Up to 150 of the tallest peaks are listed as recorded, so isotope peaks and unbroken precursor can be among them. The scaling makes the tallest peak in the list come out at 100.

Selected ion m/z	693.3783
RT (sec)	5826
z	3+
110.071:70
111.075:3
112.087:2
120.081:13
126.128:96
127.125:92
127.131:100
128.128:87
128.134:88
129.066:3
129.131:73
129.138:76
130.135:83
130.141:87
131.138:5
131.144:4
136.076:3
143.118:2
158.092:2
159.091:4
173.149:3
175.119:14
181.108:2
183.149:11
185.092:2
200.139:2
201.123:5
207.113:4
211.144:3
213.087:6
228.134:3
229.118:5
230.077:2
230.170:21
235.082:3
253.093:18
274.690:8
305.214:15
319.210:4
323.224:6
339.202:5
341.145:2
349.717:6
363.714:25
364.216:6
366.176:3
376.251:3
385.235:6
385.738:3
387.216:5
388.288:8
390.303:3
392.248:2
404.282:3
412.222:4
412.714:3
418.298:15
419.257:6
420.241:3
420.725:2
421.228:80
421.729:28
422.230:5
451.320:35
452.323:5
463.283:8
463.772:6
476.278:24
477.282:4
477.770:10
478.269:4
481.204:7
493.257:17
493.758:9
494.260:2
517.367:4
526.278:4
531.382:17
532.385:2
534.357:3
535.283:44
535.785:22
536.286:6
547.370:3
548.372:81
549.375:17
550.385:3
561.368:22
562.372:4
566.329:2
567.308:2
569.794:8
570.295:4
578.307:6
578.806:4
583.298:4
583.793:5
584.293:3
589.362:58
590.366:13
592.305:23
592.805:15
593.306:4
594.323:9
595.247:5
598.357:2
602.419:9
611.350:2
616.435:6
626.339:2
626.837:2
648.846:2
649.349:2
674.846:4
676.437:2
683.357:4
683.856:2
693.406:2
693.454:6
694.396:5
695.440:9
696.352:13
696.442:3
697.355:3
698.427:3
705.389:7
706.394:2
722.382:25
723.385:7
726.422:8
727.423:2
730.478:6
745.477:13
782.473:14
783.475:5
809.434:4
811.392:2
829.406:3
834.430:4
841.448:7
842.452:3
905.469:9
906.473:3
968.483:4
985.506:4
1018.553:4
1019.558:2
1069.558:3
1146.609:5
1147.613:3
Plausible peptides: {"(tmtpro)-ASMQPIQIAEGTGITTR": "fairly high"}
Formula: C82[13C]7H153N23[15N]2O29S; Calculated monoisotopic mass: 2077.1162 Da; Precursor error: -1.5 ppm; Matched intensity: 45%; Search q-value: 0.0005; Source protein: Nuclear mitotic apparatus protein 1 (NUMA1, Q14980); Protein's organism: Homo sapiens; Residues whose order the peaks leave open: P5-I6, G11-T16
Interpreted peaks: 127.131 (reporter); 126.128 (reporter); 127.125 (reporter); 128.134 (reporter); 128.128 (reporter); 130.141 (reporter); 130.135 (reporter); 129.138 (reporter); 129.131 (reporter); 722.382 (b4); 305.214 (cleaved tag); 175.119 (y1); 594.323 (b3); 905.469 (y9); 463.283 (b2); 705.389 (y7); 723.385 (b4+i); 131.138 (reporter); 1146.609 (y11); 1018.553 (y10); 834.430 (y8); 131.144 (reporter); 376.251 (b1); 1147.613 (y11+i); 906.473 (y9+i); 158.092 (y1-NH3); 1019.558 (y10+i); 112.087 (R-NH3 immonium); 706.394 (y7+i); 566.329 (a3)
Likely also present: (tmtpro)-NGIHDLDNISFPK(tmtpro), charge 3, m/z 693.39; its peaks: 451.320 (y1); 476.278 (b2); 548.372 (y2); 589.362 (b3); 695.440 (y3); 726.422 (b4); 782.473 (y4); 841.448 (b5); 1069.558 (b7)

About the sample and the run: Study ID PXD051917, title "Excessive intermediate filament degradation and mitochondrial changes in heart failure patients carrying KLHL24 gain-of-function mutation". Sampled organism(s): Homo sapiens. Enzyme used for proteolysis: trypsin. The measurements used Orbitrap Exploris 480 as the mass spectrometer and HCD for fragmentation.